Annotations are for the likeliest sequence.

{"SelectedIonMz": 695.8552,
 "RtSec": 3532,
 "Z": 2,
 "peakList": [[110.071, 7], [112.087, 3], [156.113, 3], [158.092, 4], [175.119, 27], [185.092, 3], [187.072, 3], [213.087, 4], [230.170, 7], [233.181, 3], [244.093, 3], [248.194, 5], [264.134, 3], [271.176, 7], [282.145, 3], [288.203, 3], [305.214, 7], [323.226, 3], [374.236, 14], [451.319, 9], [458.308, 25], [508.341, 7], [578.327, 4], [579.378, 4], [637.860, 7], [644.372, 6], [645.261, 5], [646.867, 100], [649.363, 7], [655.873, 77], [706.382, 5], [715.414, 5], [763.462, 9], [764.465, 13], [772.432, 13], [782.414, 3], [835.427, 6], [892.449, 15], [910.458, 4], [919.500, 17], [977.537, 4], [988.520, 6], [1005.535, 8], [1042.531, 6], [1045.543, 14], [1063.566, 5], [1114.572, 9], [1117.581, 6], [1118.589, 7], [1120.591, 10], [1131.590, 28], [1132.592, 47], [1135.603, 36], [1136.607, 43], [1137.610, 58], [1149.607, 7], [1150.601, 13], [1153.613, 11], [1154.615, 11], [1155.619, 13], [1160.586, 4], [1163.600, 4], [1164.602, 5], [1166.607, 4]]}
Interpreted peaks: precursor-H3PO4²⁺ (646.867) | y1 (175.119) | y4 (458.308) | y9 (919.500) | b7-H3PO4 (892.449) | y8 (772.432) | b8-H3PO4 (1005.535) | b4-H3PO4 (649.363) | cleaved tag (305.214) | y2-NH3 (271.176) | y6 (644.372) | b6-H3PO4 (835.427) | b5-H3PO4 (706.382) | y7 (715.414) | b3-H3PO4 (578.327) | y1-NH3 (158.092) | int(GEG) (244.093) | imm R-NH3 (112.087) | y2 (288.203)
Call: [+304.2071]-S[+79.9663]FGAGEGLLR [firm, 99%]
Mods: a TMTpro tag on the N-terminus and phosphorylation on S1 | Formula: C52[13C]7H97N14[15N]2O20P | Calculated mass: 1389.6978 Da | Precursor mass error: -1.4 ppm | Intensity explained: 33% | Cleavages seen: 7 of 9 | Protein match: Rho guanine nucleotide exchange factor 17 (ARHGEF17, Q96PE2) | Protein positions: 420-429 | Specificity: one end was not made by the enzyme | Residues whose order the peaks leave open: G5-E6, G7-L8

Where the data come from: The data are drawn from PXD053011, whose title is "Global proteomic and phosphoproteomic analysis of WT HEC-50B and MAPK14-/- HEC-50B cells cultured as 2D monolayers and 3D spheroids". The sample material stems from Homo sapiens. The sample: strain: HEC-50B; material: cells; time: 12 days culture; extract: phosphopeptides (Fe-NTA enrichment); mixed conditions: wild type and MAPK14 knockout, 2D monolayer and 3D spheroid; fraction: 4. The protein sample was treated with trypsin for digestion. Instrument = Orbitrap Exploris 480; fragmentation = HCD.